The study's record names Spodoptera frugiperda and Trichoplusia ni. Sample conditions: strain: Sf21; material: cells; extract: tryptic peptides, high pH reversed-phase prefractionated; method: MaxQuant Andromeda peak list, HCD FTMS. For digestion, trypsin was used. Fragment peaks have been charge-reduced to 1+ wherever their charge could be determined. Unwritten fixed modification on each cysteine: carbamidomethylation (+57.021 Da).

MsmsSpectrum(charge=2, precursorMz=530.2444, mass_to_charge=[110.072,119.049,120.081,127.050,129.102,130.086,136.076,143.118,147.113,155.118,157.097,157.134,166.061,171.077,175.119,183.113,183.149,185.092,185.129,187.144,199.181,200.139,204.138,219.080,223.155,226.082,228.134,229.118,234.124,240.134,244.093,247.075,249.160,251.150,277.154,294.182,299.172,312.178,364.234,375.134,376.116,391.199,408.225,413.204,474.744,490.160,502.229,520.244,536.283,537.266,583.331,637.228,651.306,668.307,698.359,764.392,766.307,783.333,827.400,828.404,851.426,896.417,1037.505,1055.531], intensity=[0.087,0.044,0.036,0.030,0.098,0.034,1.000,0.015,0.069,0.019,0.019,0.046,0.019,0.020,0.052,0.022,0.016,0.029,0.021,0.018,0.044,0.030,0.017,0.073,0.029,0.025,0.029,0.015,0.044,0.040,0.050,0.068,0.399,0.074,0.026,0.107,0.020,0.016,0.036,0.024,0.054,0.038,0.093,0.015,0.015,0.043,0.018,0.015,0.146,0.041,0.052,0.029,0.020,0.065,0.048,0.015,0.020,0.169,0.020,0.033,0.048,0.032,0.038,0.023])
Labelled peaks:
147.113	y(1) +K
294.182	y(2) +F
408.225	y(3) +N
537.266	y(4) +E
668.307	y(5) +M
783.333	y(6) +D
896.417	y(7) +I
277.154	b(2) +YI
766.307	b(6)
129.102	y(1)-H2O
130.086	y(1)-NH3
391.199	y(3)-NH3
520.244	y(4)-NH3
249.160	a(2)
219.080	int. DM-CO
226.082	int. EN-H2O
229.118	int. ID
244.093	int. EN
247.075	int. DM
375.134	int. MEN
376.116	int. DME
490.160	int. DMEN
120.081	immonium F
136.076	immonium Y
Possible identities:
1. YIDMENFK	99%
Modified residues: none
Calculated monoisotopic mass: 1058.4743 Da
Precursor mass error: -0.0 ppm
Matched intensity: 66%
Cleavages seen: 7 of 7
Observed mass: 1058.474 Da
Order not shown by the fragments: none